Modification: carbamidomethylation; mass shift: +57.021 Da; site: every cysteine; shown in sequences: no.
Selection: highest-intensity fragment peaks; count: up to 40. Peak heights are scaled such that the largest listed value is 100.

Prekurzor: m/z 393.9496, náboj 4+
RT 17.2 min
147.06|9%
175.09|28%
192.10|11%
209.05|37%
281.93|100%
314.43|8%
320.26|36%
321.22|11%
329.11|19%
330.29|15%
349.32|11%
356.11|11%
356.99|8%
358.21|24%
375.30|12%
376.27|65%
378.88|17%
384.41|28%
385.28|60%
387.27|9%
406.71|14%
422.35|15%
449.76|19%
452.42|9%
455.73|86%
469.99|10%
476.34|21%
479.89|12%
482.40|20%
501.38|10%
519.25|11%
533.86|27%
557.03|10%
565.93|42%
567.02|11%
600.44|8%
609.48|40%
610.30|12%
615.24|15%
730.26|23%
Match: AHFSGDDSKRPLDK (confidence 99%)
Molecular formula: C67H105N21O23
Precursor mass error: +0.0 ppm
Intensity explained: 53%
Cleavages seen: 8 of 13
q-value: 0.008
Protein: 8-oxo-(d)GTP phosphatase (mutT1, P9WIY3)
What each peak is:
147.06|9% "y1+"
175.09|28% "unknown"
192.10|11% "unknown"
209.05|37% "b2+"
281.93|100% "y7+++"
314.43|8% "unknown"
320.26|36% "y8+++"
321.22|11% "unknown"
329.11|19% "unknown"
330.29|15% "unknown"
349.32|11% "unknown"
356.11|11% "b3+"
356.99|8% "unknown"
358.21|24% "y3-NH3+"
375.30|12% "y3+"
376.27|65% "unknown"
378.88|17% "y6++"
384.41|28% "unknown"
385.28|60% "unknown"
387.27|9% "unknown"
406.71|14% "y11+++"
422.35|15% "y7++"
449.76|19% "unknown"
452.42|9% "unknown"
455.73|86% "y12+++"
469.99|10% "unknown"
476.34|21% "unknown"
479.89|12% "y8++"
482.40|20% "unknown"
501.38|10% "unknown"
519.25|11% "unknown"
533.86|27% "unknown"
557.03|10% "unknown"
565.93|42% "y10++"
567.02|11% "unknown"
600.44|8% "unknown"
609.48|40% "y11++"
610.30|12% "unknown"
615.24|15% "b6+"
730.26|23% "b7+"

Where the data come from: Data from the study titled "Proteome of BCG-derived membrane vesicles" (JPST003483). Taxonomy: Mycobacterium tuberculosis variant bovis BCG. The proteomes of membrane vesicles (extracellular vesicles) from Mycobacterium bovis BCG were compared between two culture conditions: static culture in Sauton's medium, used for vaccine production, and planktonic culture in Mueller-Hinton II broth. Two samples came from each condition. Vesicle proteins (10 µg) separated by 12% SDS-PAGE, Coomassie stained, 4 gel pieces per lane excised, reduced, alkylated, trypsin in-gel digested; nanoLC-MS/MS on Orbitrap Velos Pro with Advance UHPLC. Recorded for this sample: strain: BCG; material: membrane vesicles; extract: SDS-PAGE in-gel tryptic digest. The protease here was trypsin. Instrument of acquisition: LTQ Orbitrap Velos Pro. Fragments were measured at unit resolution, so match them within 0.5 m/z.